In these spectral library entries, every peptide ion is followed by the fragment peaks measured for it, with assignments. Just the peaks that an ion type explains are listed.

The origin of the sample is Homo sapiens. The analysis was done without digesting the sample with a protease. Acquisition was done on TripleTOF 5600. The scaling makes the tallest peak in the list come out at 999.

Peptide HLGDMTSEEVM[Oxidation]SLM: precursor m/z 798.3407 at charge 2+
350.173 [154] "y3"
423.198 [241] "b4"
445.199 [171] "internal SEEV"
554.245 [183] "b5"
637.287 [141] "b6-H2O"
714.814 [145] "b13-H2O(2+)"
742.324 [243] "b7"
843.367 [151] "a8"
871.367 [582] "b8"
1000.409 [999] "b9"
1099.490 [541] "b10"
1182.518 [166] "b11-CH4SO"
1228.495 [336] "b11-H2O"
1246.488 [197] "b11"
1315.535 [344] "b12-H2O"
1333.562 [202] "b12"
ID confidence: 99%